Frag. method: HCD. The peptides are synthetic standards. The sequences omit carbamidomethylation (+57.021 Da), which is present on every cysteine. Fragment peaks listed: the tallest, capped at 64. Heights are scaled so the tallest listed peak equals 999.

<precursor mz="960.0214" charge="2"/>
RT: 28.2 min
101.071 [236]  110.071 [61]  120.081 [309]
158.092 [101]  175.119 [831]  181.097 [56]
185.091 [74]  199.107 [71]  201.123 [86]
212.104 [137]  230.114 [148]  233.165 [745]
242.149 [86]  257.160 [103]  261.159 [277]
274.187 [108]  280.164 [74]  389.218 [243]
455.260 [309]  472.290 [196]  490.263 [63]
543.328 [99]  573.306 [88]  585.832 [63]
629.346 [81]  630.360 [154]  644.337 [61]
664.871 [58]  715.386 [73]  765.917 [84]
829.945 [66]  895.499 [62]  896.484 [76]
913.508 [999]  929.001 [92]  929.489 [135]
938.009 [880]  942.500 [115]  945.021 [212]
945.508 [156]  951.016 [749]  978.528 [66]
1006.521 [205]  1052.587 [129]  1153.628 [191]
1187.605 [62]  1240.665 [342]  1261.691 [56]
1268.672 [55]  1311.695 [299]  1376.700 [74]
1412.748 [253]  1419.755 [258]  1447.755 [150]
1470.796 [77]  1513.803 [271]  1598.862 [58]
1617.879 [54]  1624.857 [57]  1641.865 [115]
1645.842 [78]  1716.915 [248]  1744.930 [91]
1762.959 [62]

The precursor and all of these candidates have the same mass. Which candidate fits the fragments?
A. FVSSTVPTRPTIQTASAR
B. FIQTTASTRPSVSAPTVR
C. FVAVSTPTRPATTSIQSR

B, FIQTTASTRPSVSAPTVR. The b and y ion matches total 2 for A, 20 for B and 2 for C.

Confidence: 99%
Peak labels: 101.071 imm. Q; 120.081 imm. F; 158.092 y1-NH3; 175.119 y1; 181.097 int(PT-H2O); 185.091 int(PS); 199.107 int(PT); 201.123 int(TV); 212.104 int(QT-H2O); 230.114 int(QT); 233.165 a2; 242.149 int(IQ); 257.160 y2-NH3; 261.159 b2; 274.187 y2; 389.218 b3; 455.260 y4-NH3; 472.290 y4; 490.263 b4; 543.328 y5; 573.306 b5-H2O; 585.832 y11^2+; 629.346 y12^2+; 630.360 y6; 644.337 b6-H2O; 664.871 y13^2+; 715.386 y14^2+; 765.917 y15^2+; 829.945 y16^2+; 895.499 y9-H2O; 896.484 y9-NH3; 913.508 y9; 951.016 prec-H2O^2+; 1006.521 b9; 1052.587 y10-NH3; 1153.628 y11-NH3; 1240.665 y12-NH3; 1311.695 y13-NH3; 1376.700 b13; 1412.748 y14-NH3; 1419.755 a14; 1447.755 b14; 1513.803 y15-NH3; 1641.865 y16-NH3; 1645.842 b16; 1744.930 b17